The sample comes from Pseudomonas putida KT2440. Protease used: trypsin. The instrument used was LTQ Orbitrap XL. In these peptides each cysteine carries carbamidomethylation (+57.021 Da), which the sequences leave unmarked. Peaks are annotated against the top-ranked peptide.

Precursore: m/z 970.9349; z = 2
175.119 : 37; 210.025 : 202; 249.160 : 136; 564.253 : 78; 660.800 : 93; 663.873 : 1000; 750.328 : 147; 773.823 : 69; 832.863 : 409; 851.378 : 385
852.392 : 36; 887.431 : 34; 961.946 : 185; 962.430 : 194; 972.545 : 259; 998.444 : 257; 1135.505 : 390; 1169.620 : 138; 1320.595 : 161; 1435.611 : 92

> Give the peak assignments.
175.12 -> y1; 249.16 -> a2; 564.25 -> y4; 660.80 -> y10^2+; 750.33 -> y5; 773.82 -> y12-NH3^2+; 832.86 -> y13^2+; 851.38 -> y6; 962.43 -> precursor-NH3^2+; 998.44 -> y7; 1135.51 -> y8; 1320.60 -> y10; 1435.61 -> y11

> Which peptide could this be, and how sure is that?
LYTQDGQHFTWTCQR [very strong]

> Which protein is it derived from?
hydroxymethylpyrimidine kinase (thiD, Q88DP2), residues 188 to 202.